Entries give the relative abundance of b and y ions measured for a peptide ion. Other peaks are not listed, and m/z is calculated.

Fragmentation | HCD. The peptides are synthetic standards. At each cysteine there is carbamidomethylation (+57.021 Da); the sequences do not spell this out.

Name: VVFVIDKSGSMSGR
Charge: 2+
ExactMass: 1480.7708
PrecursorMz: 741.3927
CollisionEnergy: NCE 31
data:
  175.119: 0.121  # y1
  199.144: 0.602  # b2
  232.140: 0.024  # y2
  319.172: 0.029  # y3
  346.213: 1.000  # b3
  405.200: 0.080  # y8^2
  445.281: 0.367  # b4
  450.213: 0.028  # y4
  462.714: 0.052  # y9^2
  519.256: 0.176  # y10^2
  537.245: 0.046  # y5
  558.365: 0.055  # b5
  568.790: 0.246  # y11^2
  594.266: 0.218  # y6
  642.324: 0.674  # y12^2
  673.392: 0.034  # b6
  681.298: 0.577  # y7
  691.858: 0.171  # y13^2
  809.393: 0.490  # y8
  888.519: 0.039  # b8
  924.420: 0.700  # y9
  1037.504: 0.726  # y10
  1136.573: 0.215  # y11
  1283.641: 0.247  # y12

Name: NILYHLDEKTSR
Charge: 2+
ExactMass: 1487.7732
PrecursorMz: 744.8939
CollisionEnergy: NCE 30
data:
  175.119: 0.129  # y1
  228.134: 0.896  # b2
  341.218: 0.767  # b3
  491.294: 0.088  # y4
  493.257: 0.417  # y8^2
  574.788: 0.499  # y9^2
  620.336: 0.273  # y5
  631.330: 1.000  # y10^2
  641.341: 0.150  # b5
  735.363: 0.506  # y6
  848.447: 0.781  # y7
  985.506: 0.910  # y8
  1148.569: 0.808  # y9
  1261.654: 0.419  # y10

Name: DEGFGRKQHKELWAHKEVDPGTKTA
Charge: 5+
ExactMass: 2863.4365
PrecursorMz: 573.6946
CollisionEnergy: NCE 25
data:
  191.103: 0.123  # y2
  245.077: 0.408  # b2
  287.663: 1.000  # y6^2
  302.098: 0.071  # b3
  319.198: 0.065  # y3
  420.245: 0.151  # y4
  477.267: 0.258  # y5
  537.939: 0.108  # b13^3
  561.290: 0.165  # y15^3
  591.809: 0.115  # y11^2
  592.302: 0.135  # b10^2
  627.328: 0.095  # y12^2
  656.823: 0.104  # b11^2
  689.346: 0.072  # y7
  720.367: 0.104  # y13^2
  726.040: 0.261  # b18^3
  764.382: 0.787  # b19^3
  806.405: 0.075  # b13^2

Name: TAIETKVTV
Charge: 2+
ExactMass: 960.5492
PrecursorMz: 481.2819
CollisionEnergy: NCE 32
data:
  118.086: 0.127  # y1
  173.092: 1.000  # b2
  219.134: 0.217  # y2
  286.176: 0.110  # b3
  318.202: 0.031  # y3
  395.239: 0.082  # y7^2
  415.219: 0.066  # b4
  422.742: 0.007  # b8^2
  446.297: 0.181  # y4
  516.266: 0.026  # b5
  547.345: 0.552  # y5
  644.361: 0.034  # b6
  676.388: 0.569  # y6
  743.430: 0.099  # b7
  789.472: 0.264  # y7
  844.477: 0.029  # b8
  860.509: 0.035  # y8

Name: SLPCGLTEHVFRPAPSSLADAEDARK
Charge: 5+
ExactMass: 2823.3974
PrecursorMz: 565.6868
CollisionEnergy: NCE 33
data:
  147.113: 0.082  # y1
  187.629: 0.108  # y3^2
  201.123: 0.676  # b2
  245.143: 0.127  # y4^2
  303.214: 0.044  # y2
  309.664: 0.095  # y5^2
  345.182: 0.515  # y6^2
  374.251: 0.801  # y3
  402.696: 0.362  # y7^2
  420.546: 0.022  # y12^3
  438.215: 0.302  # y8^2
  489.278: 0.734  # y4
  494.757: 0.059  # y9^2
  538.273: 0.104  # y10^2
  577.632: 0.105  # y16^3
  581.789: 0.043  # y11^2
  583.963: 0.159  # b16^3
  610.655: 0.069  # y17^3
  618.321: 0.711  # y5
  628.312: 0.084  # b6
  630.315: 0.106  # y12^2
  656.341: 0.192  # y18^3
  689.358: 0.663  # y6
  699.353: 0.054  # b12^2
  699.355: 0.054  # y19^3
  714.360: 0.034  # y14^2
  733.038: 0.091  # y20^3
  783.398: 0.061  # b14^2
  789.740: 0.201  # y22^3
  804.385: 1.000  # y7
  843.083: 0.250  # y23^3
  858.403: 0.050  # b8
  865.945: 0.113  # y16^2
  875.422: 0.882  # y8
  875.434: 0.882  # y24^3
  875.441: 0.882  # b16^2
  915.479: 0.074  # y17^2
  984.008: 0.066  # y18^2
  988.506: 0.047  # y9
  1075.538: 0.031  # y10